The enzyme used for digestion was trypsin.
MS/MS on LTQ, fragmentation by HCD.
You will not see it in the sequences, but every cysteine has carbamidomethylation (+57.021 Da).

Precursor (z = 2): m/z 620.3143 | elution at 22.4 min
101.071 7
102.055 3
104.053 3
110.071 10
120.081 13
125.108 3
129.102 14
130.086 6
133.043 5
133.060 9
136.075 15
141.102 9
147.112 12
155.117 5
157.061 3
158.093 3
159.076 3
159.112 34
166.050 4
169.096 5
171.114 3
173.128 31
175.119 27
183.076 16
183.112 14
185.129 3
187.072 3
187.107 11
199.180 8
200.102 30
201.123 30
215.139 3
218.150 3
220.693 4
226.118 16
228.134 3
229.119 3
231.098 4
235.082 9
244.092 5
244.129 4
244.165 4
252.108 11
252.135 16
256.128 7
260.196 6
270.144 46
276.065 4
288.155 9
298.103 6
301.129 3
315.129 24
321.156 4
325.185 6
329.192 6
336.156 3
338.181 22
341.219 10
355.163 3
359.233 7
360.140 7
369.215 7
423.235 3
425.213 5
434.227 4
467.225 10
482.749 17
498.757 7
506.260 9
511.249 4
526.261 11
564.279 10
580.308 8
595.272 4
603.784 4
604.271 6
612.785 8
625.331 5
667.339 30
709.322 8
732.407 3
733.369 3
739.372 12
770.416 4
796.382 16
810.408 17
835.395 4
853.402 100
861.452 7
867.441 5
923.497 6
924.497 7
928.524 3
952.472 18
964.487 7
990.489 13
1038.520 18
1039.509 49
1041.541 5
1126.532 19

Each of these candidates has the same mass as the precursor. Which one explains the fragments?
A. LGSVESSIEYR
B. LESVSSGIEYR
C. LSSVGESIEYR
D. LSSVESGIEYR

LSSVGESIEYR, option C. Matching b and y ions: 7 for A, 5 for B, 12 for C and 10 for D.

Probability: 99%
Fragment ions: immonium E at 102.055 | immonium Y at 136.075 | y1-NH3 at 158.093 | internal GE-CO at 159.076 | internal SV-CO at 159.112 | internal SV-H2O at 169.096 | a2 at 173.128 | y1 at 175.119 | b2-H2O at 183.112 | internal GE at 187.072 | internal SV at 187.107 | b2 at 201.123 | internal SVG-H2O at 226.118 | internal SVG at 244.129 | b3-H2O at 270.144 | b3 at 288.155 | y2-NH3 at 321.156 | y2 at 338.181 | b4-H2O at 369.215 | y3 at 467.225 | y9-H2O 2+ at 511.249 | y4 at 580.308 | y5 at 667.339 | y6 at 796.382 | y7-H2O at 835.395 | y7 at 853.402 | y8 at 952.472 | y9 at 1039.509 | y10 at 1126.532